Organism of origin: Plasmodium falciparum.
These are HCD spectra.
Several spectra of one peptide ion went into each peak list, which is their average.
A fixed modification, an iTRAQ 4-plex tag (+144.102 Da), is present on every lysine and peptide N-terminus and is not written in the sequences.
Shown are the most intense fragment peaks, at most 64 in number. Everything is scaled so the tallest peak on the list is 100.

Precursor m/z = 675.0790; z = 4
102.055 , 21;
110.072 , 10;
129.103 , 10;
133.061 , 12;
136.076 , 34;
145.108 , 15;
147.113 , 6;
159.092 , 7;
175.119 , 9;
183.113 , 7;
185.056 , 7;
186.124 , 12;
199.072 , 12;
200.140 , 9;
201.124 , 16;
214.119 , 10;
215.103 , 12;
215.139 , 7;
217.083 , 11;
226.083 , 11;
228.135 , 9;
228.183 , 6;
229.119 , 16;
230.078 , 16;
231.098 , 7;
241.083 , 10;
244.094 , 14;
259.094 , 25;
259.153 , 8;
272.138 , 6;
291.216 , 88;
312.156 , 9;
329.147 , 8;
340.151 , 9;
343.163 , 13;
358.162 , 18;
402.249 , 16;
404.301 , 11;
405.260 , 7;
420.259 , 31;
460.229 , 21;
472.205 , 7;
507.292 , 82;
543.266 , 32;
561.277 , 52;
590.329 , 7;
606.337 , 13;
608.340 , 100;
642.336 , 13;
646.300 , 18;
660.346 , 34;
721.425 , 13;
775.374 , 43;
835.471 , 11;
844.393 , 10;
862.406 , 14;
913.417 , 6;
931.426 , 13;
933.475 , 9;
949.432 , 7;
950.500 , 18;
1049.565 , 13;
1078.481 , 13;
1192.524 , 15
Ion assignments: 291.216 = y1 | 420.259 = y2 | 507.292 = y3 | 608.340 = y4 | 721.425 = y5 | 835.471 = y6 | 950.500 = y7 | 1049.565 = y8 | 259.153 = b1 | 460.229 = b3 | 561.277 = b4 | 660.346 = b5 | 775.374 = b6 | 862.406 = b7 | 949.432 = b8 | 1078.481 = b9 | 1192.524 = b10 | 402.249 = y2-H2O | 590.329 = y4-H2O | 933.475 = y7-NH3 | 543.266 = b4-H2O | 642.336 = b5-H2O | 844.393 = b7-H2O | 931.426 = b8-H2O | 183.113 = internal TV-H2O | 186.124 = internal NV-CO | 199.072 = internal SE-H2O | 200.140 = internal NL-CO | 201.124 = internal TV | 214.119 = internal NV | 215.103 = internal VD | 215.139 = internal LT | 217.083 = internal SE | 226.083 = internal EN-H2O | 228.135 = internal NL | 229.119 = internal VE | 230.078 = internal DN | 231.098 = internal EE-CO | 241.083 = internal EE-H2O | 244.094 = internal EN | 259.094 = internal EE | 329.147 = internal VDN | 340.151 = internal VEE-H2O | 343.163 = internal ENV | 358.162 = internal VEE | 472.205 = internal ENVE | 102.055 = imm E | 145.108 = whole tag
First choice: NSNTVDSSENVEEVVDNLTSEK (confidence 99%)
PTMs: only the fixed ones
Explained intensity: 85%
Residues whose order the peaks leave open: S2-N3, V11-V14